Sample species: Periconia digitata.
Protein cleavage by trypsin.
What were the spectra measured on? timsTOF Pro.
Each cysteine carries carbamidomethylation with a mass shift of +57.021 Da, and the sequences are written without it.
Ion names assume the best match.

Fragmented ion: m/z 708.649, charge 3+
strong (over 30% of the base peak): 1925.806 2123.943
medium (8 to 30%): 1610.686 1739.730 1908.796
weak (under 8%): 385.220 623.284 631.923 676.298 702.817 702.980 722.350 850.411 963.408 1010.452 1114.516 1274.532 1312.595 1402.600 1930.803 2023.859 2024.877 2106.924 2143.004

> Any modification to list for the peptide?
None to report.

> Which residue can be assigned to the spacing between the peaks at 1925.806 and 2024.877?
Measured gap 99.071 versus residue mass 99.068: a match to valine (V).

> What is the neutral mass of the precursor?
2122.925 Da, calculated as (m/z − 1.00728) × 3.

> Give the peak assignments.
623.284: y5
722.350: y6 +V
850.411: y7 +Q
1010.452: y8 +C
1610.686: y13
1739.730: y14 +E
1925.806: y15 +W
963.408: y15++
2024.877: y16 +V
385.220: b3 +VVW
1114.516: b9
1274.532: b10 +C
1402.600: b11 +Q
1908.796: y15-NH3
702.980: precursor-NH3+++
2123.943: precursor

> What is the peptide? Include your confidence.
VVWEDDKNQCQVNNGYR
Confidence: very strong, 99%

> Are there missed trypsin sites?
n = 1; after K7.

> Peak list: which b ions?
b3, b9, b10 and b11.